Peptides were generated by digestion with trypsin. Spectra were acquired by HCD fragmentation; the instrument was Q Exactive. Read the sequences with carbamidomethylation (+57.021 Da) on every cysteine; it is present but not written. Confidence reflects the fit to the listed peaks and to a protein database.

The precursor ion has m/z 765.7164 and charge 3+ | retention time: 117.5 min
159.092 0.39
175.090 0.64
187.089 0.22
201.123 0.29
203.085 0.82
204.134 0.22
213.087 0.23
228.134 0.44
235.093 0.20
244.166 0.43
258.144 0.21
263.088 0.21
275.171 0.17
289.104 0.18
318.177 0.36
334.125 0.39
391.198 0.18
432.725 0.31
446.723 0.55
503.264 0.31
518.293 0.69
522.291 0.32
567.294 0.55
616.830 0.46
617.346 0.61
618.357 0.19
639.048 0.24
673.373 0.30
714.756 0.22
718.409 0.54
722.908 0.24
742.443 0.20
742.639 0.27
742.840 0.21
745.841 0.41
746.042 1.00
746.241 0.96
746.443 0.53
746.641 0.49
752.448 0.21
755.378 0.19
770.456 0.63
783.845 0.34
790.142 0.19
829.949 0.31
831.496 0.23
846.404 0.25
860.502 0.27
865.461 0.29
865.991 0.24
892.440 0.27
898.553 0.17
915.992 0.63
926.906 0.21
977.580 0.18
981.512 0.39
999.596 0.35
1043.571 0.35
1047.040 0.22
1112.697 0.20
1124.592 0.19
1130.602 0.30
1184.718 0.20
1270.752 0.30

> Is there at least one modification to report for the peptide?
None to report.

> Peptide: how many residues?
20 amino acid residues.

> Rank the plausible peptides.
AMMMTACDLSAITKPWLVQK
Assignment confidence: 99%

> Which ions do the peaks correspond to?
159.092 Imm-W, 175.090 a2, 203.085 b2, 244.166 y4++, 258.144 y2-NH3, 275.171 y2, 334.125 b3, 770.456 y6, 829.949 y14++, 865.461 y15++, 898.553 y7, 915.992 y16++, 981.512 y17++, 999.596 y8, 1047.040 y18++, 1270.752 y11

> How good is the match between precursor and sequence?
Using the theoretical m/z of 765.7171, one obtains an error of -0.9 ppm.

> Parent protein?
Phosphodiesterase (NEMVEDRAFT_v1g110219, A7S9Q1), residues 716 to 735.

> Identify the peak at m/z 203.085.
m/z 203.085 is b2: the first 2 residues (AM), charge 1+.